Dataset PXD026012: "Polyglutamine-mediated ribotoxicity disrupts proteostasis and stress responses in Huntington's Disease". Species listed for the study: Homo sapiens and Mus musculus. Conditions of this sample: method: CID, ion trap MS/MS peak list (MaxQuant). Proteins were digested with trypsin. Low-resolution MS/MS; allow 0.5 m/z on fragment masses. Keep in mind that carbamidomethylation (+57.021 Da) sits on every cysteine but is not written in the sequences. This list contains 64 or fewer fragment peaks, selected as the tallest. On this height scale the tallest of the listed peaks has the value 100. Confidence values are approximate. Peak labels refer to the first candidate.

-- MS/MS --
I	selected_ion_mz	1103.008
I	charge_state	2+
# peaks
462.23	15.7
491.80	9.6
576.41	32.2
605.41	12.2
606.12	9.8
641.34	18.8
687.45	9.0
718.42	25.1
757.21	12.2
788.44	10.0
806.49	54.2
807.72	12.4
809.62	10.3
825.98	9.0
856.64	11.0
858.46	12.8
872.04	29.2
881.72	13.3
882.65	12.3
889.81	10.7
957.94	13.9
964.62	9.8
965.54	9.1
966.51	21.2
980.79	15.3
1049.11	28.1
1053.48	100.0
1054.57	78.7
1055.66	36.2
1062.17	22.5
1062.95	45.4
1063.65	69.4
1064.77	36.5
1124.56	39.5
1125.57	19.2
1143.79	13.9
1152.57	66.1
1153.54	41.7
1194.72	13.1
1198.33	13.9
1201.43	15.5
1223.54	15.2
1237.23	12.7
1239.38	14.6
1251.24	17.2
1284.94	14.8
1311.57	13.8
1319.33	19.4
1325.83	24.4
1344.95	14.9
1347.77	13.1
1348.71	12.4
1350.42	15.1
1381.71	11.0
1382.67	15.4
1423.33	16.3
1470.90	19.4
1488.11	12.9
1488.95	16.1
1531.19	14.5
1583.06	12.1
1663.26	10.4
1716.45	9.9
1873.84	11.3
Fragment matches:
462.23,y4
576.41,y5
605.41,b5
687.45,y6-H2O
718.42,b6
788.44,y7-H2O
806.49,y7
881.72,b7
964.62,b8-H2O
966.51,y8
1053.48,y9
1054.57,y9 M+1
1063.65,b9-H2O
1064.77,b9-H2O M+1
1124.56,y10
1125.57,y10 M+1
1152.57,b10
1153.54,b10 M+1
1223.54,y11
1381.71,b12-H2O
Shortlist: {"[Carbamyl]-VFSDIIYTVASCTENEASR": "probable"}
Modifications: carbamylation on the N-terminus
Matched intensity: 49%
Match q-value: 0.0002
Neutral mass: 2204.001 Da
Order taken from the database: V1-I5, T13-E14, E16-R19